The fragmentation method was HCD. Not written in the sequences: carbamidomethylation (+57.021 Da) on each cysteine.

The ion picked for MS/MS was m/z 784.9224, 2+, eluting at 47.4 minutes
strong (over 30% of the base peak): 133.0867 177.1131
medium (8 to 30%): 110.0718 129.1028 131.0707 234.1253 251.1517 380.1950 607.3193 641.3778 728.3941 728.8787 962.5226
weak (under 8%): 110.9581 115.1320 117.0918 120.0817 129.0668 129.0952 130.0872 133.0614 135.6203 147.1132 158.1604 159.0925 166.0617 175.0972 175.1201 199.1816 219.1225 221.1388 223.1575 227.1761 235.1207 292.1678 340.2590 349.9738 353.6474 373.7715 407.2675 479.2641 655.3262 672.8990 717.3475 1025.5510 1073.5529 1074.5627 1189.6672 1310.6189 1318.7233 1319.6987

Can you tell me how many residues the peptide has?
Peptide length = 13 residues.

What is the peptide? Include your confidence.
LHEVQPHSPHFLK
Estimated confidence: 0.99

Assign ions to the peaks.
y1 = 147.11, y3 = 407.27, y5 = 641.38, y8 = 962.52, y10 = 1189.67, b2 = 251.15, b3 = 380.20, b4 = 479.26, b5 = 607.32, b11++ = 655.33, y1-H2O = 129.10, y1-NH3 = 130.09, y9-NH3 = 1073.55, a2 = 223.16, imm H = 110.07, imm F = 120.08, y9-NH3 13C = 1074.56

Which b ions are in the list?
b2, b3, b4, b5 and b11.